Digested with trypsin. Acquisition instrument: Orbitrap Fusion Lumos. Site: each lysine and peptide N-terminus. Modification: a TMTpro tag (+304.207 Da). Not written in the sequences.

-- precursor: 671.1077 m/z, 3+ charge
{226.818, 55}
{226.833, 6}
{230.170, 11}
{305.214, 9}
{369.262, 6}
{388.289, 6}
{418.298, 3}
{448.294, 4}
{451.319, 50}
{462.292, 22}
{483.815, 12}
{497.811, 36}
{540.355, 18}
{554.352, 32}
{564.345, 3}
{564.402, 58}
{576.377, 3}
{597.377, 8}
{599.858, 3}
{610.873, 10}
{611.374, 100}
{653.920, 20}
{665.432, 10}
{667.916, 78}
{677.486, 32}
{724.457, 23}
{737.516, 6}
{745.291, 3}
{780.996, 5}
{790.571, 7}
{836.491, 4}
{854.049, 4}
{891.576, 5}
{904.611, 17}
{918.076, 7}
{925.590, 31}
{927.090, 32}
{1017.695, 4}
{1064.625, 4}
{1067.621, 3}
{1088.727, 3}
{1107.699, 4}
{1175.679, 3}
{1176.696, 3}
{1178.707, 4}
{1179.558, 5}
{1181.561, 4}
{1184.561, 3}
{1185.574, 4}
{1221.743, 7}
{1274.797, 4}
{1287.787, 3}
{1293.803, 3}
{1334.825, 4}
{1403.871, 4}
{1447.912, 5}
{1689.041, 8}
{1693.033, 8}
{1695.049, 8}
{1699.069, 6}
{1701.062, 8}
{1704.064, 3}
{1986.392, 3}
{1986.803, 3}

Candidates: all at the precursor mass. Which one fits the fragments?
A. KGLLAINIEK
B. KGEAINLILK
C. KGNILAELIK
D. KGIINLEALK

Chosen: B (KGEAINLILK).

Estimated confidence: 0.99
Ions assigned:
451.319 y1
564.402 y2
677.486 y3
790.571 y4
904.611 y5
1017.695 y6
1088.727 y7
1274.797 y9
737.516 b1
369.262 b1^2+
462.292 b3^2+
497.811 b4^2+
1107.699 b5
554.352 b5^2+
1221.743 b6
611.374 b6^2+
1334.825 b7
667.916 b7^2+
1447.912 b8
724.457 b8^2+
780.996 b9^2+
665.432 parent-NH3^3+
305.214 tag ion